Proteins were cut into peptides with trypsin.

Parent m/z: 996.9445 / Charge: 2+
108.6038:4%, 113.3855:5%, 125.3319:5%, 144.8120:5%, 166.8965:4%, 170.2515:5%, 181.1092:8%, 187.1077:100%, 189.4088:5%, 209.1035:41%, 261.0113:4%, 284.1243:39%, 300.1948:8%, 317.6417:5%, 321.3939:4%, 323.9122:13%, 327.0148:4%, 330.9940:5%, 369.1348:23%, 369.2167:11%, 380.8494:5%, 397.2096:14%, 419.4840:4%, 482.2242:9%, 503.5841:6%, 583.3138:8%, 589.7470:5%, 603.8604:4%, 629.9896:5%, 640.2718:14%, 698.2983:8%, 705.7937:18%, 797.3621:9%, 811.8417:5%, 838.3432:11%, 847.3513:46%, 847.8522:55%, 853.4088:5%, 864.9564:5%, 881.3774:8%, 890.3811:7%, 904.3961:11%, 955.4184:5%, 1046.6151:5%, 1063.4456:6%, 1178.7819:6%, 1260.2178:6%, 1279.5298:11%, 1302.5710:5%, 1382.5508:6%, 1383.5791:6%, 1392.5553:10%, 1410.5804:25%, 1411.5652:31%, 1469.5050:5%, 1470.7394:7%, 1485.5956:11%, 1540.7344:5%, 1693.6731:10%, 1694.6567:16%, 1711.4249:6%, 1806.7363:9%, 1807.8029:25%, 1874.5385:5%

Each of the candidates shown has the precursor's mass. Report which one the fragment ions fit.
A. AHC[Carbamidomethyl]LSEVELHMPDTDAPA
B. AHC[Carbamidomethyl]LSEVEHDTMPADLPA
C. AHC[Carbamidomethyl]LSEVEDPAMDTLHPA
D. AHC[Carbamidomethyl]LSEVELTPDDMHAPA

Which one? B, AHC[Carbamidomethyl]LSEVEHDTMPADLPA. The b and y ion matches total 6 for A, 16 for B, 6 for C and 6 for D.

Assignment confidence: 99%
Ions assigned: a2 at 181.1092; y2 at 187.1077; b2 at 209.1035; internal PAD at 284.1243; y3 at 300.1948; b3 at 369.1348; y4-H2O at 397.2096; b4 at 482.2242; y6 at 583.3138; b10^2 at 589.7470; b11^2 at 640.2718; b6 at 698.2983; b12^2 at 705.7937; b7 at 797.3621; b15-H2O^2 at 838.3432; b15^2 at 847.3513; b15^2+i at 847.8522; b9 at 1063.4456; b11 at 1279.5298; b12-H2O at 1392.5553; b12 at 1410.5804; b15 at 1693.6731